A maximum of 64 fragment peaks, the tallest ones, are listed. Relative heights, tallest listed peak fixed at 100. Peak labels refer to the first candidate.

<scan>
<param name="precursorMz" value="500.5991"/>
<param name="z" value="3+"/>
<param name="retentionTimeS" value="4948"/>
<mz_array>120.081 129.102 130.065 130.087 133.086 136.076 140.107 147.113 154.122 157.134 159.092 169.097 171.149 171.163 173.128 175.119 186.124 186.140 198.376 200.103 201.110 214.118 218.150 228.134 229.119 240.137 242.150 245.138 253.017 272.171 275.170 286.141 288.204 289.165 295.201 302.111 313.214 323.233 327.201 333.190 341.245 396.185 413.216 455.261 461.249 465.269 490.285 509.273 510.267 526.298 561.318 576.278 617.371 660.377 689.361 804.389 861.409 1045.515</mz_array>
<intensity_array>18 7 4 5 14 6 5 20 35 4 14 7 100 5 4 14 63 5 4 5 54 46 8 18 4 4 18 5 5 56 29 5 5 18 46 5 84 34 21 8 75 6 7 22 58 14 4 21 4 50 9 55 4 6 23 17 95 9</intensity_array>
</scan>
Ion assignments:
129.102,y1-H2O
130.087,y1-NH3
147.113,y1
159.092,imm W
186.124,a2
200.103,internal QA
214.118,b2
218.150,y2
229.119,internal DI
242.150,internal IQ
275.170,y3
286.141,internal IGD
302.111,internal DW
327.201,b3
455.261,b4
461.249,y4
509.273,b5-NH3
526.298,b5
576.278,y5
689.361,y6
804.389,y7
861.409,y8
Peptide call: NVIQAIGDIDWGAK
Estimated probability: 0.99
Mods: none; Molecular formula: C67H106N18O21; Mass error: -1.7 ppm; Share of listed intensity explained: 46%; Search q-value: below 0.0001; Taxon: Paracoccus denitrificans; Residues whose order the peaks leave open: N1-V2

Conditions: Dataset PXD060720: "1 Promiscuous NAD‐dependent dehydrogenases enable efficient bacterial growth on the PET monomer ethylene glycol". The sample was taken from Paracoccus denitrificans SD1. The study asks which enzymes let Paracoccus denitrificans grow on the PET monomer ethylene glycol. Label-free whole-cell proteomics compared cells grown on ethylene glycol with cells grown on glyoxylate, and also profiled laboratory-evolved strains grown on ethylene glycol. Proteins were digested with trypsin. The fragmentation method was HCD, and the measurements were made on Orbitrap Exploris 480.